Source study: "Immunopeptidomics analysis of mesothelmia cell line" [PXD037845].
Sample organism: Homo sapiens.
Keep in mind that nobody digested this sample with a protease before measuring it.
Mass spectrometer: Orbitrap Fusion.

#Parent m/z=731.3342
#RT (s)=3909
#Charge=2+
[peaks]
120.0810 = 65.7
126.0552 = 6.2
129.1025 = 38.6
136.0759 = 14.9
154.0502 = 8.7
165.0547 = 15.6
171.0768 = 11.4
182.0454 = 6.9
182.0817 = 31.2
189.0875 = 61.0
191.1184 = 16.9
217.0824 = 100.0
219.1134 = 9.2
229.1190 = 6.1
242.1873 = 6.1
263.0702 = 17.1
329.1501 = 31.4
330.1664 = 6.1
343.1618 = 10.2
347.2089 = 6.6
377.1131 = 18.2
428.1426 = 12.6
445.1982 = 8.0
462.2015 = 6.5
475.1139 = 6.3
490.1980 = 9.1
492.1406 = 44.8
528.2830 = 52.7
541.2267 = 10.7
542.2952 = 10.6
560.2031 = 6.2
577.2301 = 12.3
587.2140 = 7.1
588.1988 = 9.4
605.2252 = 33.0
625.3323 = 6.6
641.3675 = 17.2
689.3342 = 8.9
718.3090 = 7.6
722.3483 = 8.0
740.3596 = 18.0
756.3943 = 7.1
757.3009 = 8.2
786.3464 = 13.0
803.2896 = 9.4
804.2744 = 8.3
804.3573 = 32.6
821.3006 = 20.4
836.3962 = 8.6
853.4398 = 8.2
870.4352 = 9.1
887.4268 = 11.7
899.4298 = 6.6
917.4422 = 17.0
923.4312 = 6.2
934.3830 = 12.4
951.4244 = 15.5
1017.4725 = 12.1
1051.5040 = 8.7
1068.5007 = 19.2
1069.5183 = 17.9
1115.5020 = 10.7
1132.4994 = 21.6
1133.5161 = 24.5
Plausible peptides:
- SEIDM(+15.99)NDIKAFY, almost certain, 99%
Elemental formula: C64H96N14O23S; Theoretical neutral mass: 1460.6493 Da; Error: +3.1 ppm; Matched intensity: 65%; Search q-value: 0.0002; Source protein: Annexin A1 (ANXA1, P04083); Protein positions: 304-315; Observed mass: 1460.654 Da
Assigned peaks:
- immonium F, 120.0810
- immonium Y, 136.0759
- y_1, 182.0817
- a_2, 189.0875
- int(AF-CO), 191.1184
- b_2, 217.0824
- int(AF), 219.1134
- int(ID), 229.1190
- int(IK), 242.1873
- int(DM(+15.99)), 263.0702
- y_2, 329.1501
- b_3, 330.1664
- int(NDI), 343.1618
- int(KAF), 347.2089
- int(DM(+15.99)N), 377.1131
- b_4, 445.1982
- int(IDM(+15.99)N), 490.1980
- int(DM(+15.99)ND), 492.1406
- y_4, 528.2830
- y_5, 641.3675
- y_6, 756.3943
- b_7-CH4SO, 757.3009
- b_7-H2O, 803.2896
- b_7-NH3, 804.2744
- b_7, 821.3006
- y_7, 870.4352
- b_8, 934.3830
- y_8, 1017.4725
- y_9-CH4SO, 1068.5007
- b_10-CH4SO, 1069.5183
- b_10-H2O, 1115.5020
- y_9, 1132.4994
- b_10, 1133.5161